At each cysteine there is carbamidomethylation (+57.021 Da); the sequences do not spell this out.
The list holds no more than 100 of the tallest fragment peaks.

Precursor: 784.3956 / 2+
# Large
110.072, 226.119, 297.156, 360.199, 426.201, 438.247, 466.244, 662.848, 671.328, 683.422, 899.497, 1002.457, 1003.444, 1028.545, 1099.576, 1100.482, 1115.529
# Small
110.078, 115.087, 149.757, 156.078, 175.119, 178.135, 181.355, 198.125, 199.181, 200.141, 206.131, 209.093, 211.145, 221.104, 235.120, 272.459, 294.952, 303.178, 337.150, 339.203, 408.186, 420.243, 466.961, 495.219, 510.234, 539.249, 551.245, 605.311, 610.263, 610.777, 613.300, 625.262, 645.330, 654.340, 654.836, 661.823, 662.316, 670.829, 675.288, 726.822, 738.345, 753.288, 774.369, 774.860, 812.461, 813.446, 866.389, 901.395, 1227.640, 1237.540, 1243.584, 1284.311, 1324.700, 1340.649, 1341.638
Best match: [Carbamyl]-AEPQAESEPLLGGAR (99%)
Molecular formula: C65H106N20O25
Theoretical neutral mass: 1566.7638 Da
Error: +8.2 ppm
Bond coverage: 10 of 14
From protein: Two pore channel protein 2 (TPCN2, Q8NHX9)
Position in protein: 2-16
Species: Homo sapiens
Observed mass: 1566.777 Da
Marked peaks:
ion	m/z
y7	683.422
y13^2+	662.848
y11	1099.576
y9	899.497
y10	1028.545
int. EPQA	426.201
int. PQA	297.156
y4	360.199
y8	812.461
y1	175.119
y13	1324.700
y13-17^2+	654.340
y12	1227.640
y12-18^2+	605.311
y3	303.178

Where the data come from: The material is from Homo sapiens. Protease: trypsin. Fragmentation by HCD.